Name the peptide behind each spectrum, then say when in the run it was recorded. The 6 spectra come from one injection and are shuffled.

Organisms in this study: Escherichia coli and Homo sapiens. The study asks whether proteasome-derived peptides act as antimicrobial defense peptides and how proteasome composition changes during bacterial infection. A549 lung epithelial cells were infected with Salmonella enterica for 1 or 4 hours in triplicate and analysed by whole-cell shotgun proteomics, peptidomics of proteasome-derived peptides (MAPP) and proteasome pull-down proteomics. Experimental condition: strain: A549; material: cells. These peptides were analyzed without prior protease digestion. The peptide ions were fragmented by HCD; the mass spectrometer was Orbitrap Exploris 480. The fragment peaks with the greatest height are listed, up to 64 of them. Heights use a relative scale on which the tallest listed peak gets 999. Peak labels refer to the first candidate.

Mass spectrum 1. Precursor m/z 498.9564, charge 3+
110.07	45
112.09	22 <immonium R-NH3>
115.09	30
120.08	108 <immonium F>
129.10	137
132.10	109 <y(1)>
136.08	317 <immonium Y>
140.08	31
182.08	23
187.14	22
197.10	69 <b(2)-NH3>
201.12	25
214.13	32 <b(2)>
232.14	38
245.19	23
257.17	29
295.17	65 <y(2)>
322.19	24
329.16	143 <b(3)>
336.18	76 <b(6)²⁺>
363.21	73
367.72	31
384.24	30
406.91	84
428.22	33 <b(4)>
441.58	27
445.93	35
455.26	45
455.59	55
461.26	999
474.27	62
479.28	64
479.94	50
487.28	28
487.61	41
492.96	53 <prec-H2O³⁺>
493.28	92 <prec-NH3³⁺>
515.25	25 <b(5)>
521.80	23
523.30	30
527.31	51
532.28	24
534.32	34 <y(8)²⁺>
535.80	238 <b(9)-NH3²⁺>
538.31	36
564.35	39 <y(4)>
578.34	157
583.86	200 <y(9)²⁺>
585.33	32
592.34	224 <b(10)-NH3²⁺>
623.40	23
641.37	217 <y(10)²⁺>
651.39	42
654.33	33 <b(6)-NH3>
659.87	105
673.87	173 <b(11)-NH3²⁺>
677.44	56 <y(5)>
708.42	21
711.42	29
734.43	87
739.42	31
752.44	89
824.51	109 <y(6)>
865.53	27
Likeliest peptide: GRDVSRFLRLYL
Probability correct: 99%
Elution time: 67.1 minutes

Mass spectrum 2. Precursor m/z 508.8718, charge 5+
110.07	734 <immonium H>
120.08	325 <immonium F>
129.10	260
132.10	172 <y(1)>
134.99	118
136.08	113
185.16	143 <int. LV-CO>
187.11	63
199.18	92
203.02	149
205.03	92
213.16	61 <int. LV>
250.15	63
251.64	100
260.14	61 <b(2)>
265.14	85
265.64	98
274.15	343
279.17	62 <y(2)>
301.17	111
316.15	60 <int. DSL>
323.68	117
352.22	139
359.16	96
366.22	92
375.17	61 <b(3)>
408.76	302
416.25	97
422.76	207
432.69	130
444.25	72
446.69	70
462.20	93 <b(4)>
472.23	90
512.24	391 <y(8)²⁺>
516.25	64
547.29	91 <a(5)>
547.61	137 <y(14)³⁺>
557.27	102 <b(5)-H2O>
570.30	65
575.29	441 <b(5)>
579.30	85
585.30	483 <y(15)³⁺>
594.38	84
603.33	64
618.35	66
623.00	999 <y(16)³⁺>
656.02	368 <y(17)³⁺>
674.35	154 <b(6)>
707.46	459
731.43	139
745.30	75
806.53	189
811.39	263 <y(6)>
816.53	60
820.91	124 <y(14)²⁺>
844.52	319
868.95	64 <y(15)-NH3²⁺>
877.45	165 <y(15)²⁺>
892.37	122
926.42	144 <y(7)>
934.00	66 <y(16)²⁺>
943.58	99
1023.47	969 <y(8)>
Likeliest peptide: MKDSLVLLGRVPAHPDSRCWFL
Probability correct: 99%
Elution time: 77.2 minutes

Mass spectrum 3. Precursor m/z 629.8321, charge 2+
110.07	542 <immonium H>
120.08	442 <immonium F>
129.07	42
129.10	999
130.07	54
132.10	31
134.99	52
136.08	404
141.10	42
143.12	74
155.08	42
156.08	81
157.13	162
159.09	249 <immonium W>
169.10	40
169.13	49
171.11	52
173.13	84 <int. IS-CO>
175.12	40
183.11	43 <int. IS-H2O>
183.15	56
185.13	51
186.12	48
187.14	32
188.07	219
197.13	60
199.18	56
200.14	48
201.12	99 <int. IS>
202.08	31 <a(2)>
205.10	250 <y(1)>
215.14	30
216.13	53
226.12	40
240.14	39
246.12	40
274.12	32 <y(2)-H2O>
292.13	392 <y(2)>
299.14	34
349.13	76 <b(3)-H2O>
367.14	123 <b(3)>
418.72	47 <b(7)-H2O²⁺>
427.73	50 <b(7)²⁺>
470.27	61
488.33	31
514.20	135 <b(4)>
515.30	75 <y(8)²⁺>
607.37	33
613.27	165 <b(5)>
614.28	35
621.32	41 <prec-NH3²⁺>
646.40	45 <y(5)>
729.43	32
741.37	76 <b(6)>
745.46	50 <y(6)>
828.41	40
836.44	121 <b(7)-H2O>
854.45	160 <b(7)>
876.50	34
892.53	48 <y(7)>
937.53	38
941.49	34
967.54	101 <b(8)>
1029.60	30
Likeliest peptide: NDHFVKLISW
Probability correct: 99%
Elution time: 65.2 minutes

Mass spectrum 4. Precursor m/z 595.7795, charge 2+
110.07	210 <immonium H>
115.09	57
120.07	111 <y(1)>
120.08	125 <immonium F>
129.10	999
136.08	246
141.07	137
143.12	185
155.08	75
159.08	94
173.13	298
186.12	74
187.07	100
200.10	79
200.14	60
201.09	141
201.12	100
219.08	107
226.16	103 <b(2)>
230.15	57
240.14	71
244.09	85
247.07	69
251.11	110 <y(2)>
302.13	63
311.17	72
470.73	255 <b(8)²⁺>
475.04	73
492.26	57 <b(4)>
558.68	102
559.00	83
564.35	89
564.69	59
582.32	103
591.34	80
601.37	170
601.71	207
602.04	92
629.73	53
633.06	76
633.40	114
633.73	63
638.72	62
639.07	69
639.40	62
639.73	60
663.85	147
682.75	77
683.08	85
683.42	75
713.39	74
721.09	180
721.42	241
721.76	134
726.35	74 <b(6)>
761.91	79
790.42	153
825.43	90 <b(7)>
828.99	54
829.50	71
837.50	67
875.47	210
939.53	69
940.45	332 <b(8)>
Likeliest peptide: PKHEFSVDMT
Probability correct: 99%
Elution time: 35.5 minutes

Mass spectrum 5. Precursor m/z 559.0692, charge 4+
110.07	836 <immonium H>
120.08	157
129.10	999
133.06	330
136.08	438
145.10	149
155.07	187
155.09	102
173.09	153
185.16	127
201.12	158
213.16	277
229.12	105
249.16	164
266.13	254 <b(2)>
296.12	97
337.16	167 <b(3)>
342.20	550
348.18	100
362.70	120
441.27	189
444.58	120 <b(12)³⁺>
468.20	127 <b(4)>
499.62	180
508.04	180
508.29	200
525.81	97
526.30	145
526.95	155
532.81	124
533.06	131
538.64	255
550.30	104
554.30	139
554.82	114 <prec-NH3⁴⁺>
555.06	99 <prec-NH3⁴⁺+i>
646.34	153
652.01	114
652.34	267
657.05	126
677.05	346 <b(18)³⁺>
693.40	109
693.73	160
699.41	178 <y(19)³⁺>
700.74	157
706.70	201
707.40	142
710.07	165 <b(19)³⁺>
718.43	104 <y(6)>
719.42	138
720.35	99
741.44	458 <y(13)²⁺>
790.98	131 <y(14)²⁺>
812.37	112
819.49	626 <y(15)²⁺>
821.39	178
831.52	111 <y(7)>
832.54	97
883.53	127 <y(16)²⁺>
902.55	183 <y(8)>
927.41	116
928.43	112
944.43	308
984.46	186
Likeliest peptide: HQAMKGVGTRHKALIRIMVS
Probability correct: 99%
Elution time: 33.3 minutes

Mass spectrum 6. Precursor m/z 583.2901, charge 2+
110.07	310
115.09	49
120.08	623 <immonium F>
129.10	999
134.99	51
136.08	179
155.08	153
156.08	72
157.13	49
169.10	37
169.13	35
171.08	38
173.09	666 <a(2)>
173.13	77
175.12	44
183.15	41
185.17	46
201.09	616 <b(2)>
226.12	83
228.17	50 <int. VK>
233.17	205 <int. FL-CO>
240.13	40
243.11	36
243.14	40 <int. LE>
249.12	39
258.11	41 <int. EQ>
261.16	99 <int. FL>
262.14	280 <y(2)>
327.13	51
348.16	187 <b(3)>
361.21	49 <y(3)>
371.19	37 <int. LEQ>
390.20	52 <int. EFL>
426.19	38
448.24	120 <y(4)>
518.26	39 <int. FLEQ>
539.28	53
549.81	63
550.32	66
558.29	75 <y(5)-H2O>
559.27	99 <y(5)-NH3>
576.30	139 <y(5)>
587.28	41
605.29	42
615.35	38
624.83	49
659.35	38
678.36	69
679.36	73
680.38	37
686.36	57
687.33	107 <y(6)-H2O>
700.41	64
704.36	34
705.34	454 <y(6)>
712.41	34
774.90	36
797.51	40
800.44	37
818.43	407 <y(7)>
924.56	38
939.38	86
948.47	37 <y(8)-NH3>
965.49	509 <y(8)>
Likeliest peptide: AEFLEQSVKD
Probability correct: 99%
Elution time: 40.3 minutes